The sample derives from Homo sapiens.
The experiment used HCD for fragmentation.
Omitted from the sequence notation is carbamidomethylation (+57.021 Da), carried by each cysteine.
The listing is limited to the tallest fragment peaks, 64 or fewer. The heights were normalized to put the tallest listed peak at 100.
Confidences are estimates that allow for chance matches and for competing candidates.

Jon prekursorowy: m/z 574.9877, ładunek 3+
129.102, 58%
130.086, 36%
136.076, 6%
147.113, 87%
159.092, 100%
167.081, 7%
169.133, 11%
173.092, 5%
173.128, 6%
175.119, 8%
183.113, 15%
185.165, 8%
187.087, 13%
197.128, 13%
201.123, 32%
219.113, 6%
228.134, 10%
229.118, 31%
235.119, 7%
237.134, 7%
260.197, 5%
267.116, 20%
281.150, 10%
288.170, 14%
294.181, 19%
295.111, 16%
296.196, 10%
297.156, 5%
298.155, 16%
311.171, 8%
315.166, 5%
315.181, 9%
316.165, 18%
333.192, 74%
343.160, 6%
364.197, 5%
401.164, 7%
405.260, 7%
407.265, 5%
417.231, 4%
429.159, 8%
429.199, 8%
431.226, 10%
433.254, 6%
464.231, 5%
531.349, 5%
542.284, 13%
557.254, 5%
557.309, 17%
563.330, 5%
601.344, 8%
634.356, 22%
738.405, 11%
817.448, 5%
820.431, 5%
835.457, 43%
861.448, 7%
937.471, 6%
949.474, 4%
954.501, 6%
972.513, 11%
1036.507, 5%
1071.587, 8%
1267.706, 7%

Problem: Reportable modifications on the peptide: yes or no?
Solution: No.

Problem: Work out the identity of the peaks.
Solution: 147.113 is y1, 294.181 is y2, 407.265 is y3, 601.344 is y5, 738.405 is y6, 835.457 is y7, 972.513 is y8, 1071.587 is y9, 1267.706 is y11, 634.356 is y11^2, 229.118 is b2, 129.102 is y1-H2O, 130.086 is y1-NH3, 201.123 is a2, 296.196 is int. PVV, 311.171 is int. NPV, 343.160 is int. DIN, 429.199 is int. HPHG, 433.254 is int. PVVH, 542.284 is int. PHGHI

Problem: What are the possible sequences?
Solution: LDINPVVHPHGHIFK - 99%

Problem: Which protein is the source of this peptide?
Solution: Tubulin--tyrosine ligase-like protein 12 (TTLL12, Q14166), residues 292 to 306.

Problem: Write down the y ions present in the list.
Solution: y1, y2, y3, y5, y6, y7, y8, y9 and y11.

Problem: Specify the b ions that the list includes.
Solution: b2.